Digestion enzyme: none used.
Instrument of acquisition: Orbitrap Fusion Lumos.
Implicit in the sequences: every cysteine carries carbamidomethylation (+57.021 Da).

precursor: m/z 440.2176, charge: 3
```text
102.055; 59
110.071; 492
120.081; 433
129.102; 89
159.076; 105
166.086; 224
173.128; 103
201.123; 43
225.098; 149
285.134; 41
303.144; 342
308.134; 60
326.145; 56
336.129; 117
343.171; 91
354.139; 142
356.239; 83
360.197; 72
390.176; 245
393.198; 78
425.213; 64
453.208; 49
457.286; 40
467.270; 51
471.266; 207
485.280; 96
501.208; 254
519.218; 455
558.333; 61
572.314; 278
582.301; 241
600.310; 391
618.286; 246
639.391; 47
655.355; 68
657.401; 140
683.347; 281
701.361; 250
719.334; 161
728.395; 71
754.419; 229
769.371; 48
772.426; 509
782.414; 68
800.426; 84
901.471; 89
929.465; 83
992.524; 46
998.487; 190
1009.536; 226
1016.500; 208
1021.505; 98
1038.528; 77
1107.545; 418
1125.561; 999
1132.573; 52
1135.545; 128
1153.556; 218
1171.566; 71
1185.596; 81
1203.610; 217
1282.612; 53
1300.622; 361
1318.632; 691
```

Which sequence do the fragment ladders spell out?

Precursor: m/z 440.2176; charge: 3+; neutral mass: 1317.631 Da.

Start at 19.018 (water plus a proton) and follow the y series from the C-terminus:
y1 166.086: +147.068 = F
y2 303.144: +137.058 = H
y3 390.176: +87.032 = S
y4 519.218: +129.042 = E
y5 618.286: +99.068 = V
y6 719.334: +101.048 = T
y(n) 1132.573: +413.239 = an unresolved gap
y(n) 1203.610: +71.037 = A
Intact peptide (MH+) less the final y ion: 115.03 = D

b ladder, read from the N-terminal end, beginning with a proton (1.007):
b(n) 343.171: +342.164 = maybe R + W; order not shown
b(n) 471.266: +128.095 = K
b(n) 600.310: +129.044 = E
b(n) 701.361: +101.051 = T
b(n) 800.426: +99.065 = V
b(n) 929.465: +129.039 = E
b(n) 1016.500: +87.035 = S
b(n) 1153.556: +137.056 = H
The whole peptide (MH+ - H2O) lies 147.07 above the last b ion, matching F

From b 343.171, y 1132.573 and the neutral mass: 156.10 = R

Result: DARKETVESHF, 1317.631 Da (calculated).

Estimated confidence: 99%
What each peak is: immonium E (102.06) | immonium H (110.07) | immonium F (120.08) | a2 (159.08) | y1 (166.09) | int. TV-CO (173.13) | int. TV (201.12) | int. SH (225.10) | y2-H2O (285.13) | y2 (303.14) | b3-NH3 (326.15) | int. ESH-H2O (336.13) | b3 (343.17) | int. ESH (354.14) | int. ARK (356.24) | y3 (390.18) | int. VESH (453.21) | b4 (471.27) | int. ARKE (485.28) | y4-H2O (501.21) | y4 (519.22) | a5 (572.31) | b5-H2O (582.30) | b5 (600.31) | y5 (618.29) | b6-H2O (683.35) | b6 (701.36) | y6 (719.33) | a7 (772.43) | b7-H2O (782.41) | b7 (800.43) | a8 (901.47) | b8 (929.47) | b9-H2O (998.49) | b9 (1016.50) | a10 (1125.56) | y9 (1132.57) | b10-H2O (1135.55) | b10 (1153.56) | y10-H2O (1185.60) | y10 (1203.61) | p (1318.63)